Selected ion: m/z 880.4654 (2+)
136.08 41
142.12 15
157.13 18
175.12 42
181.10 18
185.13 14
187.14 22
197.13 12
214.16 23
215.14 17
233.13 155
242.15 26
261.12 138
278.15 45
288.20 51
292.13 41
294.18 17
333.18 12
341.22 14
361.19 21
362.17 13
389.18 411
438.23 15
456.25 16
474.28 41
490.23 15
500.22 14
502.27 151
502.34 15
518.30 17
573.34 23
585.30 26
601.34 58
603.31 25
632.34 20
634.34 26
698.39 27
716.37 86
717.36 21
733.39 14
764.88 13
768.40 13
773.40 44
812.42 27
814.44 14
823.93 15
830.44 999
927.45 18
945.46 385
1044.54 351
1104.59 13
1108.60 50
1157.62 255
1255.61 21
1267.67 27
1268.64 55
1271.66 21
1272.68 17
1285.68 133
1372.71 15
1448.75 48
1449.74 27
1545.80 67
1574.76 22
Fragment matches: 136.08 = Y immonium; 175.12 = y1; 187.14 = a2; 197.13 = b2-H2O; 214.16 = int(QL-CO); 215.14 = b2; 233.13 = int(PY-CO); 242.15 = int(QL); 261.12 = int(PY); 288.20 = y2; 292.13 = int(YQ); 294.18 = b3-H2O; 341.22 = int(QLV); 362.17 = int(TPY); 389.18 = int(PYQ); 456.25 = int(QLVD); 490.23 = int(TPYQ); 502.27 = int(PYQL); 518.30 = y4; 585.30 = b5-H2O; 601.34 = int(PYQLV); 603.31 = b5; 632.34 = y5; 634.34 = y11-H2O 2+; 698.39 = b6-H2O; 716.37 = int(PYQLVD); 733.39 = y6; 764.88 = y13-NH3 2+; 773.40 = y13 2+; 812.42 = y7-H2O; 823.93 = y14 2+; 830.44 = y7; 927.45 = y8-H2O; 945.46 = y8; 1044.54 = y9; 1157.62 = y10; 1267.67 = y11-H2O; 1268.64 = y11-NH3; 1285.68 = y11; 1448.75 = y12; 1545.80 = y13
Peptide candidates:
#1 LTPYQLVDPTNTELR 99%
Formula: C78H126N20O26 | Explained intensity: 89% | Cleavages seen: 13 of 14 | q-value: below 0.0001 | Observed mass: 1758.916 Da

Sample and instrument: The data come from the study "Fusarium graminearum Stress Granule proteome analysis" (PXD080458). Sample source (organism): Fusarium graminearum. Experimental condition: extract: stress granule-enriched fraction. Digestion enzyme: trypsin. Measurements were performed with Q Exactive as the instrument.